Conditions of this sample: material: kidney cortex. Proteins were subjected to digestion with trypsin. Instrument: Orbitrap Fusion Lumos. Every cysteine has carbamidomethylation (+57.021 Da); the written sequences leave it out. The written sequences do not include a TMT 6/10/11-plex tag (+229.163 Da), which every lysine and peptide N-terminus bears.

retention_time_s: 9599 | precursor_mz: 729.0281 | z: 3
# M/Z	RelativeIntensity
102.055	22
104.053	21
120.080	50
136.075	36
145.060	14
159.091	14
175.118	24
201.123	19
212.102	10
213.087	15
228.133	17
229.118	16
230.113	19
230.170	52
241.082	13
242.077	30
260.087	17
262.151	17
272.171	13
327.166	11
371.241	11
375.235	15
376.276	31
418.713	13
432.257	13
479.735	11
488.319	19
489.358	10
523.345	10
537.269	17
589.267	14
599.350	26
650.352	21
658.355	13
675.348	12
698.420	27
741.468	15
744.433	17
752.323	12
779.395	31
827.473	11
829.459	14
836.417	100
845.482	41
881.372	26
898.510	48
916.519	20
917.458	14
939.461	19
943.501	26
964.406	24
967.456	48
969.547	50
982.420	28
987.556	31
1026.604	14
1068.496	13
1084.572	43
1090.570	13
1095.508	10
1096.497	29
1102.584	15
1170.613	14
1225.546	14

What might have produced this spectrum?
N[Deamidated]DEYETLFNMVVEVPR
Confidence in the match: 0.98
Lower-ranked matches: none

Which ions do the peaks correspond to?
intact tag = 230.170; imm. F = 120.080; imm. Y = 136.075; b6 = 982.420; y6 = 698.420; y8 = 943.501; y5 = 599.350; b5 = 881.372; b6-H2O = 964.406; y1 = 175.118; imm. E = 102.055; imm. M = 104.053; y9-NH3++ = 537.269; b3 = 589.267; y7 = 829.459; b8-NH3 = 1225.546; y9 = 1090.570; y2 = 272.171; b4 = 752.323; y3 = 371.241; b7 = 1095.508

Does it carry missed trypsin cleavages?
None present.